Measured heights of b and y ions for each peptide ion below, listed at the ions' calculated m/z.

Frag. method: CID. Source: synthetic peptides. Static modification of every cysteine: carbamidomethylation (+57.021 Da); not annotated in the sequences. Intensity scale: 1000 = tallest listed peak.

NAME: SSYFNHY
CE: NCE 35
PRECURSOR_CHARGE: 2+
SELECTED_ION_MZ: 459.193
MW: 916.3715
[175.071,270] <b2>
[182.081,330] <y1>
[319.140,40] <y2>
[338.135,100] <b3>
[368.656,40] <b6²⁺>
[372.161,620] <y5²⁺>
[415.677,50] <y6²⁺>
[433.183,270] <y3>
[485.203,60] <b4>
[580.251,760] <y4>
[736.305,100] <b6>
[743.315,1000] <y5>
[830.347,30] <y6>

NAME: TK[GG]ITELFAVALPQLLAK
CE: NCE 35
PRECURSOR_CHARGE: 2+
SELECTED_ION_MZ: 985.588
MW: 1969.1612
[331.234,30] <y3>
[344.193,50] <b2>
[444.318,30] <y4>
[457.277,130] <b3>
[558.325,50] <b4>
[572.377,20] <y5>
[585.866,20] <y11²⁺>
[594.835,10] <b10²⁺>
[651.377,40] <b11²⁺>
[669.429,830] <y6>
[687.367,120] <b5>
[699.903,20] <b12²⁺>
[706.929,40] <y13²⁺>
[757.453,60] <y14²⁺>
[763.932,40] <b13²⁺>
[782.513,710] <y7>
[800.451,330] <b6>
[820.475,20] <b14²⁺>
[853.551,1000] <y8>
[877.017,20] <b15²⁺>
[912.535,50] <b16²⁺>
[935.064,20] <y16²⁺>
[947.520,350] <b7>
[952.619,450] <y9>
[1018.557,270] <b8>
[1023.656,510] <y10>
[1117.625,660] <b9>
[1170.724,620] <y11>
[1188.662,470] <b10>
[1283.809,290] <y12>
[1301.746,570] <b11>
[1412.851,110] <y13>
[1513.899,230] <y14>
[1526.858,20] <b13>
[1626.983,150] <y15>
[1639.942,30] <b14>
[1753.026,40] <b15>
[1824.063,20] <b16>

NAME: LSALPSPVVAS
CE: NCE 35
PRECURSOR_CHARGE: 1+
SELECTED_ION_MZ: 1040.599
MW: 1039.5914
[385.245,20] <b4>
[472.277,190] <y5>
[569.329,40] <b6>
[656.361,1000] <y7>
[666.382,20] <b7>
[765.451,170] <b8>
[769.445,250] <y8>
[840.483,100] <y9>
[864.519,550] <b9>
[927.515,40] <y10>
[935.556,940] <b10>

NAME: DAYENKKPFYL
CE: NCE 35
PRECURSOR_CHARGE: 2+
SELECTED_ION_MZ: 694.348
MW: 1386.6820
[295.165,281] <y2>
[350.135,156] <b3>
[398.242,125] <y6²⁺>
[425.209,62] <b7²⁺>
[442.234,62] <y3>
[455.263,94] <y7²⁺>
[479.177,125] <b4>
[519.785,94] <y8²⁺>
[539.286,594] <y4>
[547.269,156] <b9²⁺>
[593.220,125] <b5>
[601.316,625] <y9²⁺>
[628.801,156] <b10²⁺>
[636.835,1000] <y10²⁺>
[667.381,531] <y5>
[721.315,62] <b6>
[795.476,188] <y6>
[849.410,406] <b7>
[909.519,375] <y7>
[946.463,62] <b8>
[1038.562,188] <y8>
[1093.531,156] <b9>
[1201.625,31] <y9>

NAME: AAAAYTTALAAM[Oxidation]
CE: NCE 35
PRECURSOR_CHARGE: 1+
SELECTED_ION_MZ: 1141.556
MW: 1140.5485
[421.212,20] <y4>
[448.219,20] <b5>
[492.249,20] <y5>
[593.296,40] <y6>
[650.314,40] <b7>
[694.344,70] <y7>
[721.352,130] <b8>
[834.436,610] <b9>
[857.407,60] <y8>
[905.473,1000] <b10>
[928.444,20] <y9>
[976.510,690] <b11>
[999.482,20] <y10>

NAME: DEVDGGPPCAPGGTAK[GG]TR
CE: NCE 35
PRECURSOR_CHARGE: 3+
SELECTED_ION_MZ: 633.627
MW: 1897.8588
[245.077,290] <b2>
[276.167,10] <y2>
[295.174,10] <y4²⁺>
[344.145,120] <b3>
[451.246,270] <y8²⁺>
[459.172,90] <b4>
[486.765,50] <y9²⁺>
[516.194,50] <b5>
[518.305,20] <y3>
[566.780,30] <y10²⁺>
[573.215,110] <b6>
[589.342,30] <y4>
[615.306,120] <y11²⁺>
[663.833,580] <y12²⁺>
[670.268,10] <b7>
[690.389,10] <y5>
[692.344,170] <y13²⁺>
[720.854,650] <y14²⁺>
[778.368,1000] <y15²⁺>
[804.432,20] <y7>
[827.902,400] <y16²⁺>
[901.485,70] <y8>
[927.351,20] <b9>
[998.388,40] <b10>